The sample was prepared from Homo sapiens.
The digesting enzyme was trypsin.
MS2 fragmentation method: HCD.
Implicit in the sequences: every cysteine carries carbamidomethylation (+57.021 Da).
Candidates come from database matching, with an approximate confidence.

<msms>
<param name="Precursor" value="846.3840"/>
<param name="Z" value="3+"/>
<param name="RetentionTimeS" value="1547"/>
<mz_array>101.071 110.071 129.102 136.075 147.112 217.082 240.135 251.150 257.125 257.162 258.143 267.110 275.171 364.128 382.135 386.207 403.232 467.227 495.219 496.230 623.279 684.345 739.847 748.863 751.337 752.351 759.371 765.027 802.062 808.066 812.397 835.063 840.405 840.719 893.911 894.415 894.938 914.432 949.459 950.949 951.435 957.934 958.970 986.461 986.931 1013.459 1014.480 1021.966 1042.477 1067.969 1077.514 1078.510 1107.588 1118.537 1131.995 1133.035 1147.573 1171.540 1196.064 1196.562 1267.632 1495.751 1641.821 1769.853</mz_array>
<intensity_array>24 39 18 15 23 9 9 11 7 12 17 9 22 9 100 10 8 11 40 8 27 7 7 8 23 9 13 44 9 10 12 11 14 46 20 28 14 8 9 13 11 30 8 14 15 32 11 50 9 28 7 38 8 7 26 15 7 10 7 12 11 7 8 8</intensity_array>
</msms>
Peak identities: 147.11 y1, 275.17 y2, 403.23 y3, 752.35 y6, 893.91 y14²⁺, 957.93 y15²⁺, 1021.97 y16²⁺, 1078.51 y17²⁺, 765.03 y18³⁺, 382.14 b3, 495.22 b4, 623.28 b5, 751.34 b6, 1067.97 b17²⁺, 1132.00 b18²⁺, 129.10 y1-H2O, 257.16 y2-H2O, 258.14 y2-NH3, 386.21 y3-NH3, 739.85 y12-NH3²⁺, 1013.46 y16-NH3²⁺, 364.13 b3-H2O, 217.08 a2, 467.23 a4, 840.72 precursor-NH3³⁺, 251.15 int HL, 257.13 int QQ, 267.11 int EH, 101.07 imm. Q, 110.07 imm. H, 136.08 imm. Y, 894.42 y14²⁺ iso1
Ranking:
- DEHLQQYQEVCAQRDAYQQK [99%]
Elemental formula: C106H161N33O38S; Calculated mass: 2536.1401 Da; Error: -3.9 ppm; Matched intensity: 71%; Protein match: FK506-binding protein 15 (FKBP15, Q5T1M5); Protein's organism: Homo sapiens; Precursor neutral mass: 2536.130 Da